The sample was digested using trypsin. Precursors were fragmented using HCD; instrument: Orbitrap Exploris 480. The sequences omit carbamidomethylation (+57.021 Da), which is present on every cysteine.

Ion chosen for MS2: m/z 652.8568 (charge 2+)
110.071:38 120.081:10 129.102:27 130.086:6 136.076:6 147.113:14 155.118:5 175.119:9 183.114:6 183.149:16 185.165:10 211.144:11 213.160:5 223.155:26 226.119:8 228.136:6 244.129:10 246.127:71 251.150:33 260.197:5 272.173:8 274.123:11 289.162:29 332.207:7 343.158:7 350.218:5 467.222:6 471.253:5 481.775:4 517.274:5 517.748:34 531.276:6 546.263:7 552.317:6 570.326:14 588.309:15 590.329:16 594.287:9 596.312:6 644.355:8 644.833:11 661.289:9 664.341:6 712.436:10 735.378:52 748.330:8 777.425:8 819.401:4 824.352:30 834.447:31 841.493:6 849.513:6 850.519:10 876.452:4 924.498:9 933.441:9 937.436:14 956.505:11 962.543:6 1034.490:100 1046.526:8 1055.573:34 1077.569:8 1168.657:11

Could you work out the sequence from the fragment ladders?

The precursor ion at m/z 652.8568 carries charge 2+, so its neutral mass is 1303.699 Da.

y series (read from the C-terminus; start 19.018, water plus a proton):
y1 175.119: +156.101 = R
y2 289.162: +114.043 = N
y4 517.274: +228.112 = possibly D + L/I, or E + V, or M + P
y5 588.309: +71.035 = A
y6 735.378: +147.069 = F
y7 834.447: +99.069 = V
y8 962.543: +128.096 = K
y9 1077.569: +115.026 = D
Between the last y ion and the whole peptide (MH+): 227.14 = possibly A + R, or L/I + N, or Q + V

b series, read from the N-terminus, beginning at a proton (1.007):
b2 228.136: +227.129 = possibly A + R, or L/I + N, or Q + V
b3 343.158: +115.022 = D
b4 471.253: +128.095 = K
b5 570.326: +99.073 = V

These steps get as far as <gap 227.129>DKVFA<gap 228.112>NR, leaving the gaps open.

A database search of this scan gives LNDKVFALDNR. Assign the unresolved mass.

The gap of 227.129 is LN, calculated 227.127.
The gap of 228.112 is LD, calculated 228.111.
Peptide mass: 1303.688 Da (calculated).

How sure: 90%
Fragment matches: [(120.081, "imm F"), (175.119, "y1+"), (228.136, "b2+"), (289.162, "y2+"), (343.158, "b3+"), (471.253, "b4+"), (481.775, "y8++"), (517.274, "y4+"), (552.317, "b5-H2O+"), (570.326, "b5+"), (588.309, "y5+"), (596.312, "y10++"), (735.378, "y6+"), (834.447, "y7+"), (962.543, "y8+"), (1077.569, "y9+")]